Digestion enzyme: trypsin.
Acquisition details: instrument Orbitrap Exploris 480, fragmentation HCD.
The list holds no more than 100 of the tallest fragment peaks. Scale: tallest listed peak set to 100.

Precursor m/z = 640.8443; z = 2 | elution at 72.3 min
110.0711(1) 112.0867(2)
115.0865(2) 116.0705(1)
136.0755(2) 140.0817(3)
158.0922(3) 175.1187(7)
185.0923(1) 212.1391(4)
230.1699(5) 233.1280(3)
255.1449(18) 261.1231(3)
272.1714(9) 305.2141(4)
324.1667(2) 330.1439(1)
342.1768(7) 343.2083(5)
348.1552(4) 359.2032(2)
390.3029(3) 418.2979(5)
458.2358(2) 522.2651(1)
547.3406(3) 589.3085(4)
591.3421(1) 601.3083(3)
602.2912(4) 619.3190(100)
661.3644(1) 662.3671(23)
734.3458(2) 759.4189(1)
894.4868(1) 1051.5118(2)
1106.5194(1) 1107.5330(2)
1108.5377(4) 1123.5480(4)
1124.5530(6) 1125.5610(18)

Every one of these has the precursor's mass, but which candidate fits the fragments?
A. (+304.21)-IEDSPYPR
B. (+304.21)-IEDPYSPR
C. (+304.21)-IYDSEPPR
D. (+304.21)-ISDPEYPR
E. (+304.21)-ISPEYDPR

B - (+304.21)-IEDPYSPR.

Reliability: 99%
Labelled peaks:
619.32: y5
662.37: b3
255.14: y2-NH3
272.17: y2
175.12: y1
342.18: y3-NH3
418.30: b1
602.29: y5-NH3
348.16: int(PYS)
305.21: tag ion
547.34: b2
390.30: a1
233.13: int(PY-CO)
261.12: int(PY)
601.31: y5-H2O
158.09: y1-NH3
359.20: y3
112.09: imm(R-NH3)
136.08: imm(Y)
734.35: y6
185.09: int(SP)
759.42: b4
522.27: y4
330.14: int(PYS-H2O)